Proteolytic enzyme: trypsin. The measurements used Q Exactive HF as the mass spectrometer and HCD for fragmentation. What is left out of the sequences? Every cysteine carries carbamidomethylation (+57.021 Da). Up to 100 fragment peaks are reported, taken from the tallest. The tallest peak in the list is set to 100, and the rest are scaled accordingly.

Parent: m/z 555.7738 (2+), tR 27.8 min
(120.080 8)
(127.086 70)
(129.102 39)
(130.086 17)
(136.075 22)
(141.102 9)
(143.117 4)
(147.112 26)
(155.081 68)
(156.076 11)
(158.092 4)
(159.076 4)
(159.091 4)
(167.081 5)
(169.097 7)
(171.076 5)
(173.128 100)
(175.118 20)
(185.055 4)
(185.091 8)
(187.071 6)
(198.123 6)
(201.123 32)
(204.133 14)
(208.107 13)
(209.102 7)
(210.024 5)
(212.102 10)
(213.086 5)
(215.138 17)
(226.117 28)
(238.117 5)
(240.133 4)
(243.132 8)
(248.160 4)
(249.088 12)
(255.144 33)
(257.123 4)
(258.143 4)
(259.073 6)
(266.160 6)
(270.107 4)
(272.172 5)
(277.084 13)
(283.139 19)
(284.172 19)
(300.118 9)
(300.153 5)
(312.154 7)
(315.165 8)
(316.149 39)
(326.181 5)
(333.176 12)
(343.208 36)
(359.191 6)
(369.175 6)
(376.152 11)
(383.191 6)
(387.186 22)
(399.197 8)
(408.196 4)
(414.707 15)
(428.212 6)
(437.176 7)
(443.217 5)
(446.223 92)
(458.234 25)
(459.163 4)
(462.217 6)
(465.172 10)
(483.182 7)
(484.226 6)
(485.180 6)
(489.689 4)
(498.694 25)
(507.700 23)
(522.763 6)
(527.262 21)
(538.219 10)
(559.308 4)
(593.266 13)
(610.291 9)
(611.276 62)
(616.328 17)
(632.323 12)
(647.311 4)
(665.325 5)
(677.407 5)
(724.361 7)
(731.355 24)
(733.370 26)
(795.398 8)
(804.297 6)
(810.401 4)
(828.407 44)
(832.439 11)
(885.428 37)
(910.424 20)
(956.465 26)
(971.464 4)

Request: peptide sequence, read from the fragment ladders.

Charge 2+ and m/z 555.7738 put the neutral mass of the precursor at 1109.533 Da.

With water plus a proton (19.018) as the starting point, the y ladder from the C-terminus reads:
y1 147.112: +128.094 = K
y2 284.172: +137.060 = H
y3 399.197: +115.025 = possibly D
y5 611.276: +212.079 = a gap (could be D + P, in either order)
y6 724.361: +113.085 = L/I
y7 795.398: +71.037 = A
y8 910.424: +115.026 = D
Delta (MH+ - last y): 200.12 = a gap (could be L/I + S, or T + V, in either order)

b-ion ladder, read starting at the N-terminus, from a single proton (1.007):
b2 201.123: +200.116 = a gap (could be L/I + S, or T + V, in either order)
b3 316.149: +115.026 = D
b4 387.186: +71.037 = A

Result: [gap 200.116]DAL[gap 212.079][gap 115.025]HK, incomplete where a mass is shown. L stands for leucine or isoleucine, which have the same mass.

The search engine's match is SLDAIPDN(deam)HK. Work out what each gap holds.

Gap 200.116 -> SL (200.116)
Gap 212.079 -> PD (212.080)
Gap 115.025 -> N(deam) (115.027)
Whole peptide: calculated 1109.535 Da, measured 1109.533.

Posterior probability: 99%
Explained peaks: 129.102 = y1-18, 130.086 = y1-17, 147.112 = y1, 173.128 = a2, 201.123 = b2, 266.160 = y2-18, 284.172 = y2, 300.153 = internal LDA, 316.149 = b3, 359.191 = a4, 369.175 = b4-18, 387.186 = b4, 399.197 = y3, 465.172 = internal PDN(deam)H, 593.266 = y5-18, 611.276 = y5, 724.361 = y6, 795.398 = y7, 910.424 = y8